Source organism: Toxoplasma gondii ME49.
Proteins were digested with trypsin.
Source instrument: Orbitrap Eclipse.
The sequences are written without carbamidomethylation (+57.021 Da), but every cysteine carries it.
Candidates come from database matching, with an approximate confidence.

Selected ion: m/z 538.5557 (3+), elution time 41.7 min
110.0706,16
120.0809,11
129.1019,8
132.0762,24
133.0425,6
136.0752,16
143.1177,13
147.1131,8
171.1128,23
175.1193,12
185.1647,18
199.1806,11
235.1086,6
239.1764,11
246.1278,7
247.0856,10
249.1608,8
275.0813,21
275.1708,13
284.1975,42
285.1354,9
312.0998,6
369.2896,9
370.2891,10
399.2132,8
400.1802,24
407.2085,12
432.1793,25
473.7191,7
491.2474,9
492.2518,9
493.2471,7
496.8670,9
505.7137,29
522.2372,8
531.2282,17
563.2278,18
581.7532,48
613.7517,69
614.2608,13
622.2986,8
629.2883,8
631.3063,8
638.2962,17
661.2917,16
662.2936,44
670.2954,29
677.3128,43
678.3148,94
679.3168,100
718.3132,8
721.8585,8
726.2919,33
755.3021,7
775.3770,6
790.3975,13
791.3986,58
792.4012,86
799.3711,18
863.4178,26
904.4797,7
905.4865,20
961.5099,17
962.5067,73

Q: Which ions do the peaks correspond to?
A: {"175.12": "y1", "407.21": "y3", "522.24": "y4", "726.29": "y6", "432.18": "y7^2", "505.71": "y8^2", "563.23": "y9^2", "613.75": "y10^2", "670.30": "y11^2", "275.08": "b2", "662.29": "y6-64", "400.18": "y7-64^2", "531.23": "y9-64^2", "581.75": "y10-64^2", "638.30": "y11-64^2", "661.29": "y11-18^2", "247.09": "a2", "110.07": "imm H", "120.08": "imm F", "133.04": "imm C(cam)"}

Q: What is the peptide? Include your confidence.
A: NCLTDFHGM[Oxidation]DMTR
Chance of being right: 0.99
Other possibilities: none
Probable second peptide in the scan: LGLLGESEQK/2 at m/z 537.30, with y1 147.11, b2 171.11, y2 275.17, b3 284.20, y4 491.25, y6 677.31, y7 790.40